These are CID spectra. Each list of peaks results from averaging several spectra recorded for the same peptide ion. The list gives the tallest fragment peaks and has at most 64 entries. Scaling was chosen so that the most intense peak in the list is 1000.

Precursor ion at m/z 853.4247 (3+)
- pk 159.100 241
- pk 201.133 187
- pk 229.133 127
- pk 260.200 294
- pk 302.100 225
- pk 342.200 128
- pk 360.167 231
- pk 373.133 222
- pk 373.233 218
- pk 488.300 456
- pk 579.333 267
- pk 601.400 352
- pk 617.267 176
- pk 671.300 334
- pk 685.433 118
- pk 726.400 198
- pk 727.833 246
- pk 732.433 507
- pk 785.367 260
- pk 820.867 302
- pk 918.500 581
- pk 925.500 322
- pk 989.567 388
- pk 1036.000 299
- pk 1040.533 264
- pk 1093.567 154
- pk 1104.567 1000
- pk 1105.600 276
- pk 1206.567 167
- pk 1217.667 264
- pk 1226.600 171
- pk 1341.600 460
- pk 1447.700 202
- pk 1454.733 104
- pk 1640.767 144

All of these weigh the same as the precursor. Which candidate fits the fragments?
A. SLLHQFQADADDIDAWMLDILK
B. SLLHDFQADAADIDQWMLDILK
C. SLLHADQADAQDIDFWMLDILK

Result: A, SLLHQFQADADDIDAWMLDILK. Totals of matched b and y ions: 23 for A, 9 for B and 9 for C.

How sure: firm, 99%
Assigned peaks: 260.200 is y2, 488.300 is y4, 601.400 is y5, 732.433 is y6, 918.500 is y7, 989.567 is y8, 1104.567 is y9, 1217.667 is y10, 1447.700 is y12, 579.333 is b5, 726.400 is b6, 925.500 is b8, 1040.533 is b9, 1226.600 is b11, 1341.600 is b12, 671.300 is b12++, 1454.733 is b13, 727.833 is b13++, 785.367 is b14++, 1640.767 is b15, 820.867 is b15++, 1036.000 is b18++, 1206.567 is b21++, 1093.567 is b10-H2O, 302.100 is internal DAD, 342.200 is internal LDI, 360.167 is internal MLD, 373.133 is internal ADAD